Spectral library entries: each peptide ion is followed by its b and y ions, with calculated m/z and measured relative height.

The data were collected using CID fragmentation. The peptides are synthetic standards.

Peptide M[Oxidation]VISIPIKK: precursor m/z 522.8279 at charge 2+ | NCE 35
-----
{247.11, 280} = b(2)
{275.21, 50} = y(2)
{343.23, 10} = y(6)²⁺
{360.20, 630} = b(3)
{388.29, 20} = y(3)
{399.78, 100} = y(7)²⁺
{447.23, 90} = b(4)
{449.78, 20} = b(8)²⁺
{485.34, 540} = y(4)
{560.31, 40} = b(5)
{598.43, 150} = y(5)
{685.46, 880} = y(6)
{770.45, 10} = b(7)
{798.54, 1000} = y(7)
{897.61, 60} = y(8)
{898.54, 40} = b(8)
-----

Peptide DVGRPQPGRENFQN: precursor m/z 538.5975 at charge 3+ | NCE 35
-----
{215.10, 40} = b(2)
{327.17, 20} = b(6)²⁺
{428.23, 20} = b(4)
{481.23, 40} = y(8)²⁺
{482.26, 10} = b(9)²⁺
{522.23, 10} = y(4)
{593.78, 30} = y(10)²⁺
{603.80, 20} = b(11)²⁺
{653.34, 20} = b(6)
{677.34, 120} = b(12)²⁺
{700.34, 440} = y(12)²⁺
{741.37, 1000} = b(13)²⁺
-----

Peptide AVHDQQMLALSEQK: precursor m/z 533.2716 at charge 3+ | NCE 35
-----
{246.13, 12} = y(4)²⁺
{275.17, 35} = y(2)
{302.67, 58} = y(5)²⁺
{308.17, 12} = b(3)
{338.19, 70} = y(6)²⁺
{340.16, 47} = b(6)²⁺
{394.73, 81} = y(7)²⁺
{404.21, 267} = y(3)
{405.68, 326} = b(7)²⁺
{423.20, 35} = b(4)
{460.25, 70} = y(8)²⁺
{462.22, 616} = b(8)²⁺
{491.25, 1000} = y(4)
{497.74, 826} = b(9)²⁺
{524.28, 314} = y(9)²⁺
{551.26, 47} = b(5)
{554.28, 535} = b(10)²⁺
{588.31, 93} = y(10)²⁺
{597.80, 709} = b(11)²⁺
{604.33, 582} = y(5)
{645.82, 23} = y(11)²⁺
{662.32, 174} = b(12)²⁺
{675.37, 744} = y(6)
{679.32, 93} = b(6)
{714.35, 23} = y(12)²⁺
{726.35, 198} = b(13)²⁺
{788.45, 267} = y(7)
{810.36, 186} = b(7)
{919.49, 47} = y(8)
{923.44, 81} = b(8)
{994.48, 198} = b(9)
-----

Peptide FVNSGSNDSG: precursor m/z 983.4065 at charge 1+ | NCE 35
-----
{361.19, 31} = b(3)
{448.22, 83} = b(4)
{479.17, 10} = y(5)
{505.24, 94} = b(5)
{536.19, 177} = y(6)
{592.27, 125} = b(6)
{623.23, 573} = y(7)
{706.32, 312} = b(7)
{737.27, 990} = y(8)
{821.34, 1000} = b(8)
{836.34, 21} = y(9)
{908.37, 875} = b(9)
-----

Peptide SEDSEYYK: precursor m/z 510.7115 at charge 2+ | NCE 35
-----
{217.08, 290} = b(2)
{310.18, 60} = y(2)
{332.11, 70} = b(3)
{419.14, 20} = b(4)
{467.20, 20} = y(7)²⁺
{473.24, 50} = y(3)
{548.18, 10} = b(5)
{602.28, 40} = y(4)
{689.31, 150} = y(5)
{711.25, 20} = b(6)
{804.34, 1000} = y(6)
{874.31, 40} = b(7)
-----

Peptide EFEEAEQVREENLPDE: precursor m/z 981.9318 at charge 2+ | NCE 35
-----
{360.14, 640} = y(3)
{473.22, 110} = y(4)
{587.27, 40} = y(5)
{606.24, 30} = b(5)
{716.31, 20} = y(6)
{735.28, 40} = b(6)
{745.82, 20} = b(12)²⁺
{779.35, 10} = y(13)²⁺
{802.37, 190} = b(13)²⁺
{843.88, 20} = y(14)²⁺
{845.35, 50} = y(7)
{850.89, 40} = b(14)²⁺
{863.34, 50} = b(7)
{908.41, 80} = b(15)²⁺
{917.41, 10} = y(15)²⁺
{962.41, 170} = b(8)
{1001.45, 350} = y(8)
{1100.52, 120} = y(9)
{1118.51, 70} = b(9)
{1228.58, 70} = y(10)
{1247.55, 50} = b(10)
{1357.62, 50} = y(11)
{1376.60, 110} = b(11)
{1428.66, 30} = y(12)
{1490.64, 130} = b(12)
{1557.70, 20} = y(13)
{1603.72, 1000} = b(13)
-----

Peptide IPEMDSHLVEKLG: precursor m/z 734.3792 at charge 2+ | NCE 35
-----
{317.22, 40} = y(3)
{340.19, 20} = b(3)
{441.76, 20} = y(8)²⁺
{446.26, 60} = y(4)
{462.22, 20} = b(8)²⁺
{471.23, 20} = b(4)
{511.75, 30} = b(9)²⁺
{545.33, 50} = y(5)
{564.79, 20} = y(10)²⁺
{576.27, 60} = b(10)²⁺
{586.25, 70} = b(5)
{629.31, 70} = y(11)²⁺
{640.32, 640} = b(11)²⁺
{658.41, 40} = y(6)
{673.29, 10} = b(6)
{677.84, 680} = y(12)²⁺
{696.86, 1000} = b(12)²⁺
{795.47, 30} = y(7)
{810.35, 60} = b(7)
{882.50, 80} = y(8)
{923.43, 120} = b(8)
{997.53, 40} = y(9)
{1022.50, 230} = b(9)
{1128.57, 50} = y(10)
{1151.54, 190} = b(10)
{1257.61, 40} = y(11)
{1279.64, 30} = b(11)
-----

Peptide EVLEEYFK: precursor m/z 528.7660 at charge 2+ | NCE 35
-----
{229.12, 60} = b(2)
{294.18, 140} = y(2)
{342.20, 20} = b(3)
{414.71, 660} = y(6)²⁺
{457.24, 310} = y(3)
{464.24, 30} = y(7)²⁺
{471.24, 20} = b(4)
{586.29, 1000} = y(4)
{715.33, 640} = y(5)
{828.41, 280} = y(6)
{910.42, 20} = b(7)
{927.48, 20} = y(7)
-----

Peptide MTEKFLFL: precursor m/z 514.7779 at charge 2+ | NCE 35
-----
{233.10, 200} = b(2)
{279.17, 410} = y(2)
{362.14, 30} = b(3)
{392.25, 30} = y(3)
{449.23, 470} = b(7)²⁺
{490.23, 50} = b(4)
{539.32, 50} = y(4)
{637.30, 60} = b(5)
{667.42, 100} = y(5)
{750.39, 580} = b(6)
{796.46, 560} = y(6)
{897.51, 1000} = y(7)
-----

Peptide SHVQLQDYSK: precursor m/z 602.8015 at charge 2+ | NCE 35
-----
{225.10, 460} = b(2)
{234.14, 30} = y(2)
{324.17, 340} = b(3)
{397.21, 220} = y(3)
{452.23, 140} = b(4)
{486.23, 20} = b(8)²⁺
{512.24, 120} = y(4)
{529.75, 20} = b(9)²⁺
{559.29, 250} = y(9)²⁺
{565.31, 160} = b(5)
{640.29, 170} = y(5)
{693.37, 100} = b(6)
{753.38, 280} = y(6)
{808.39, 250} = b(7)
{881.44, 590} = y(7)
{971.46, 80} = b(8)
{980.50, 1000} = y(8)
{1058.49, 70} = b(9)
-----

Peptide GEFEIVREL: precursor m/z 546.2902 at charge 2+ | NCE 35
-----
{187.07, 110} = b(2)
{261.14, 130} = y(2)
{334.14, 130} = b(3)
{416.22, 90} = b(7)²⁺
{417.25, 870} = y(3)
{453.26, 500} = y(7)²⁺
{463.18, 300} = b(4)
{480.74, 720} = b(8)²⁺
{516.31, 1000} = y(4)
{517.78, 390} = y(8)²⁺
{576.27, 520} = b(5)
{629.40, 530} = y(5)
{675.33, 520} = b(6)
{758.44, 290} = y(6)
{831.44, 500} = b(7)
{905.51, 200} = y(7)
{960.48, 330} = b(8)
-----